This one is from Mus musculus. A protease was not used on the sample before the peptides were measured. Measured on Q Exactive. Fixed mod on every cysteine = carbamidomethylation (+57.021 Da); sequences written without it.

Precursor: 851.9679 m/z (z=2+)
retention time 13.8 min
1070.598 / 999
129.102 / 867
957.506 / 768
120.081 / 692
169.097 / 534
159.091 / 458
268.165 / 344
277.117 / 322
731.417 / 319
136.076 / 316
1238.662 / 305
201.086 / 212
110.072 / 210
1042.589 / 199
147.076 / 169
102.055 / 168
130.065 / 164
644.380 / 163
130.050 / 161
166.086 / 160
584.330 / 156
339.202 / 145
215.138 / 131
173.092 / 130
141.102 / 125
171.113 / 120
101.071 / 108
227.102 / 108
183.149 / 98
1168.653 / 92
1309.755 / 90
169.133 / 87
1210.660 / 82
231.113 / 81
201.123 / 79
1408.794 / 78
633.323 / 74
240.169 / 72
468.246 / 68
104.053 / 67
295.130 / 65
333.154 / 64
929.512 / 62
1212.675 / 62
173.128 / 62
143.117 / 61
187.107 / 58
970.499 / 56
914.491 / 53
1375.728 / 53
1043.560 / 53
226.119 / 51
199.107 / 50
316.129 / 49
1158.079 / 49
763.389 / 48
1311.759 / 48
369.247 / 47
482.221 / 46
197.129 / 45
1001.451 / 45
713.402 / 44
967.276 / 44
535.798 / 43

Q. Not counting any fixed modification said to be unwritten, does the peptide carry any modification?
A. No modifications to list.

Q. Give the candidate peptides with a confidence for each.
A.
1. RLNFLSPELPAVAEF, probability 99%

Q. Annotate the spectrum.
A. 102.055 immonium E, 120.081 immonium F, 166.086 y1, 268.165 internal PAV, 277.117 y2-H2O, 295.130 y2, 339.202 internal PAVA, 468.246 internal PAVAE, 535.798 b9 2+, 584.330 b10 2+, 633.323 y6, 644.380 b5, 713.402 b6-H2O, 731.417 b6, 929.512 a8, 957.506 b8, 1070.598 b9, 1408.794 b13

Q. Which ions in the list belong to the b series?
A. b5, b6, b8, b9, b10 and b13.